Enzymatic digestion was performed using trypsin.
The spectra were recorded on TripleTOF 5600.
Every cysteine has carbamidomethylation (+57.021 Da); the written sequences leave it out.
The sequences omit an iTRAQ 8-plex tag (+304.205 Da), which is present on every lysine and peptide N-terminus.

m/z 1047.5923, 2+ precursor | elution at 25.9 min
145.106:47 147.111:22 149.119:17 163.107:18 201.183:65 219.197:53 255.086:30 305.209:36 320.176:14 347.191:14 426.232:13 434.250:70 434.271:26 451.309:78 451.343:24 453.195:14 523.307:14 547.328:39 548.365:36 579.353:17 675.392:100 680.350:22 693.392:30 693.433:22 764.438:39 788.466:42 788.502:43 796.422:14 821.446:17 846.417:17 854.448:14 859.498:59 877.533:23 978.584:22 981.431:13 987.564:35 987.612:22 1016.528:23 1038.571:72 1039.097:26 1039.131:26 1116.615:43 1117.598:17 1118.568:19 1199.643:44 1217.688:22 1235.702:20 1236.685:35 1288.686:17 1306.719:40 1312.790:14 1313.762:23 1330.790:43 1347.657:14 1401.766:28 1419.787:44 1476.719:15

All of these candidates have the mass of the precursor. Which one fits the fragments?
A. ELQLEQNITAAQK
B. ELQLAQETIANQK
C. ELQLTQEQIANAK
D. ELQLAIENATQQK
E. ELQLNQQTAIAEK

B, sequence ELQLAQETIANQK.

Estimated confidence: 0.99
Peak assignments:
- y1, 451.309
- y2, 579.353
- y3, 693.433
- y4, 764.438
- y5, 877.533
- y6, 978.584
- y8, 1235.702
- y9, 1306.719
- y10, 1419.787
- b1, 434.250
- b2, 547.328
- b3, 675.392
- b4, 788.466
- b5, 859.498
- b6, 987.564
- b7, 1116.615
- b8, 1217.688
- b9, 1330.790
- b10, 1401.766
- y1-NH3, 434.271
- y9-H2O, 1288.686
- b8-H2O, 1199.643
- b9-H2O, 1312.790
- b9-NH3, 1313.762
- p-H2O++, 1038.571
- p-NH3++, 1039.097
- whole tag, 305.209